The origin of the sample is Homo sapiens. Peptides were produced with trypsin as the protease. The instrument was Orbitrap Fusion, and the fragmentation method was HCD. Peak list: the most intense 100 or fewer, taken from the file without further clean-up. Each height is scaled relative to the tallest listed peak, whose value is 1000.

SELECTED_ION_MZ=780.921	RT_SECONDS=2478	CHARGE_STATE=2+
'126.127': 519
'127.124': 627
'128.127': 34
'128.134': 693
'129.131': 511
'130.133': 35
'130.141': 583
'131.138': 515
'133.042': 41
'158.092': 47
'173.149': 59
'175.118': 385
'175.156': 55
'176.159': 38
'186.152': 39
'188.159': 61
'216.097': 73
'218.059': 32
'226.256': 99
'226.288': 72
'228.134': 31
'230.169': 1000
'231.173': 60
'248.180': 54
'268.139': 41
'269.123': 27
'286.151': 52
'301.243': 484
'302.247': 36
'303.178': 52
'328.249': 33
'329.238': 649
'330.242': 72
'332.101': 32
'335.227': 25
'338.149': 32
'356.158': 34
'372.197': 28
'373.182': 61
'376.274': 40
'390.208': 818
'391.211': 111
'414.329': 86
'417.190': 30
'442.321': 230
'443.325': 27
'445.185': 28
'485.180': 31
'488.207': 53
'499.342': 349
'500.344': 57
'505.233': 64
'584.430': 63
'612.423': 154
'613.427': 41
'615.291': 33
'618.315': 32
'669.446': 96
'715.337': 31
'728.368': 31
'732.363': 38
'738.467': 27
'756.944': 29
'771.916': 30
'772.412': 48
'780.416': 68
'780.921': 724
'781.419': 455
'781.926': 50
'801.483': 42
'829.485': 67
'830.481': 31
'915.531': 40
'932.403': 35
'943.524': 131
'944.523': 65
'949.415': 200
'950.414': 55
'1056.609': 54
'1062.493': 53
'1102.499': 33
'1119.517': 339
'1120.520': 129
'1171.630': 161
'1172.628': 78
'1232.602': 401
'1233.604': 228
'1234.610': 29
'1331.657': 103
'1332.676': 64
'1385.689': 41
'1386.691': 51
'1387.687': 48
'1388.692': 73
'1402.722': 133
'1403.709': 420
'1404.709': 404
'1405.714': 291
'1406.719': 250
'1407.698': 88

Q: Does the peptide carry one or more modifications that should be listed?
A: Yes, the peptide has a TMT 6/10/11-plex tag on the N-terminus and carbamidomethylation on C6.

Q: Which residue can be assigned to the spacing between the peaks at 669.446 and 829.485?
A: The peaks are 160.039 apart, matching cysteine (C) with carbamidomethylation with residue mass 160.031.

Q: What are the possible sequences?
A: {"(+229.16)-VIGIGC(+57.02)NLDSQR": "confident"}

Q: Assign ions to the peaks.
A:
m/z 230.169: cleaved tag
m/z 390.208: y(3)
m/z 780.921: precursor²⁺
m/z 128.134: reporter
m/z 329.238: b(1)
m/z 127.124: reporter
m/z 130.141: reporter
m/z 126.127: reporter
m/z 131.138: reporter
m/z 129.131: reporter
m/z 301.243: a(1)
m/z 781.419: precursor²⁺ M+1
m/z 1232.602: y(11)
m/z 175.118: y(1)
m/z 499.342: b(3)
m/z 1119.517: y(10)
m/z 442.321: b(2)
m/z 1233.604: y(11) M+1
m/z 949.415: y(8)
m/z 1171.630: b(9)
m/z 612.423: b(4)
m/z 943.524: b(7)
m/z 1120.520: y(10) M+1
m/z 391.211: y(3) M+1
m/z 669.446: b(5)
m/z 414.329: a(2)
m/z 1172.628: b(9) M+1
m/z 216.097: SQ internal
m/z 330.242: b(1) M+1
m/z 829.485: b(6)
m/z 944.523: b(7) M+1
m/z 505.233: y(4)
m/z 584.430: a(4)
m/z 373.182: y(3)-NH3
m/z 231.173: cleaved tag M+1
m/z 500.344: b(3) M+1
m/z 950.414: y(8) M+1
m/z 1056.609: b(8)
m/z 1062.493: y(9)
m/z 488.207: y(4)-NH3
m/z 303.178: y(2)
m/z 286.151: y(2)-NH3
m/z 781.926: precursor²⁺ M+2
m/z 772.412: precursor-NH3²⁺
m/z 158.092: y(1)-NH3
m/z 801.483: a(6)
m/z 613.427: b(4) M+1
m/z 133.042: imm(C(cam))
m/z 915.531: a(7)
m/z 732.363: y(6)
m/z 302.247: a(1) M+1
m/z 130.133: reporter
m/z 128.127: reporter
m/z 1102.499: y(10)-NH3
m/z 218.059: GC(+57.02) internal
m/z 618.315: y(5)
m/z 332.101: GC(+57.02)N internal
m/z 715.337: y(6)-NH3
m/z 830.481: b(6) M+1
m/z 228.134: NL internal
m/z 771.916: precursor-H2O²⁺
m/z 1234.610: y(11) M+2
m/z 372.197: y(3)-H2O
m/z 445.185: IGC(+57.02)N internal
m/z 443.325: b(2) M+1

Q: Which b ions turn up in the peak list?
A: b1, b2, b3, b4, b5, b6, b7, b8 and b9.